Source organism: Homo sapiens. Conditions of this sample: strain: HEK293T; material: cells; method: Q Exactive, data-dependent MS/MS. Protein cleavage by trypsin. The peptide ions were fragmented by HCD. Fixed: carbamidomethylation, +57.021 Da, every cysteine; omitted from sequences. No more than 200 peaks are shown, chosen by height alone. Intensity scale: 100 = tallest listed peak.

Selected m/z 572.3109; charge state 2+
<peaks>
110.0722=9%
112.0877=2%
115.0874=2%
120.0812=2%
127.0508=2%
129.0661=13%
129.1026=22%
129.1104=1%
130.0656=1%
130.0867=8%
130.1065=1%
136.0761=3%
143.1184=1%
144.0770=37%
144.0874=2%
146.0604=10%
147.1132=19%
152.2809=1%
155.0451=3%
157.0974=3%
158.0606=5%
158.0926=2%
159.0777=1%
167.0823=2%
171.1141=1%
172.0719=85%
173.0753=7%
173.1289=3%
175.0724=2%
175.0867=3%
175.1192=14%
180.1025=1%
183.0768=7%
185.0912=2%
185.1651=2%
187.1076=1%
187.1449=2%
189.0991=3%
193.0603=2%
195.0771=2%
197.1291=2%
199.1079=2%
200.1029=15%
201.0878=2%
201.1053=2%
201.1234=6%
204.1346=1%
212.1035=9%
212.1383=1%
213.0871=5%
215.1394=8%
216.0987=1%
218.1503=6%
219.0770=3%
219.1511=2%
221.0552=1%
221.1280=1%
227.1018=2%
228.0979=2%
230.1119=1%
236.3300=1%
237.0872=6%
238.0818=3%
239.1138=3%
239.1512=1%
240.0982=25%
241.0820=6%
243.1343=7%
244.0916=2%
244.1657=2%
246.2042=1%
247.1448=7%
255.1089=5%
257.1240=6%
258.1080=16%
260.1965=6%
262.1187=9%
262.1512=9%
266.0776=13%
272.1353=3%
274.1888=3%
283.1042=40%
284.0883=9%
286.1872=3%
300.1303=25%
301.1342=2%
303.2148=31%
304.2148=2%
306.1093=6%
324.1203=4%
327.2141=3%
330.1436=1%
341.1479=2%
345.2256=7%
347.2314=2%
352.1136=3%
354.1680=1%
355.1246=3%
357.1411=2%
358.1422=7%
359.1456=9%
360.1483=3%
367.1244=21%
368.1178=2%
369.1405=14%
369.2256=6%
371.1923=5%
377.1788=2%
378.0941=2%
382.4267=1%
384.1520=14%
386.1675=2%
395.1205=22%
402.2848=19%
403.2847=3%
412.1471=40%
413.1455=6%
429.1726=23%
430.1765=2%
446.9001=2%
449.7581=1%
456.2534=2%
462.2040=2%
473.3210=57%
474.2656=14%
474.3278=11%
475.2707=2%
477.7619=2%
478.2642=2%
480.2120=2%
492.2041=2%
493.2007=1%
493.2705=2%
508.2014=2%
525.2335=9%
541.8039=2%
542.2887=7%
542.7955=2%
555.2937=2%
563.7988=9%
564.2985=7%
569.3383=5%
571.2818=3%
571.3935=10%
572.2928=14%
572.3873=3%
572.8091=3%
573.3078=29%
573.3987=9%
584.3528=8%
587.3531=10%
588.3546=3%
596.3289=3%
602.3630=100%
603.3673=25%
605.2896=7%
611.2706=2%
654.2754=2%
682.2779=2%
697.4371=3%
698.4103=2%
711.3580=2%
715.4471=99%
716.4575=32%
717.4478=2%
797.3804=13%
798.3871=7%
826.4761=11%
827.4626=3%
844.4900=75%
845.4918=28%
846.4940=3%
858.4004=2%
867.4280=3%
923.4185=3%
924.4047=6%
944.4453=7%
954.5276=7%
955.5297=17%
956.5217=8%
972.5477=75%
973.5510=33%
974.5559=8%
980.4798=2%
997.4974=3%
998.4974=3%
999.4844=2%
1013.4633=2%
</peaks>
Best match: [Carbamyl]-QQELEAVRK
Reliability: 0.99
Modifications: carbamylation on the N-terminus; Elemental formula: C47H82N16O17; Calculated mass: 1142.6044 Da; Precursor mass error: +2.5 ppm; Bonds covered: 8 of 8; Source protein: Switch-associated protein 70 (SWAP70, Q9UH65); Protein's organism: Homo sapiens; Residues the ladder does not order: none
Explained peaks: imm. R-NH3 at 112.0877 | y1-H2O at 129.1026 | y1-NH3 at 130.0867 | internal AV-CO at 143.1184 | a1 at 144.0770 | y1 at 147.1132 | internal AV at 171.1141 | b1 at 172.0719 | b1 13C at 173.0753 | internal EA-H2O at 183.0768 | internal EA at 201.0878 | internal EL-CO at 215.1394 | internal QE-CO at 230.1119 | internal QE-H2O at 240.0982 | internal EL at 243.1343 | internal QE at 258.1080 | a2 at 272.1353 | b2-NH3 at 283.1042 | y2-NH3 at 286.1872 | b2 at 300.1303 | b2 13C at 301.1342 | y2 at 303.2148 | y2 13C at 304.2148 | internal AVR at 327.2141 | internal QEL at 371.1923 | y3 at 402.2848 | y3 13C at 403.2847 | b3-NH3 at 412.1471 | b3 at 429.1726 | b3 13C at 430.1765 | y4 at 473.3210 | y4 13C at 474.3278 | y8-NH3++ at 478.2642 | b4-NH3 at 525.2335 | precursor-NH3++ at 563.7988 | precursor-NH3++ 13C at 564.2985 | y5-H2O at 584.3528 | y5 at 602.3630 | y5 13C at 603.3673 | b5-NH3 at 654.2754 | y6-H2O at 697.4371 | y6 at 715.4471 | y7-H2O at 826.4761 | y7-NH3 at 827.4626 | y7 at 844.4900 | y7 13C at 845.4918 | y7 13C2 at 846.4940 | y8-NH3 at 955.5297 | y8 at 972.5477 | y8 13C at 973.5510 | y8 13C2 at 974.5559 | b8-NH3 at 980.4798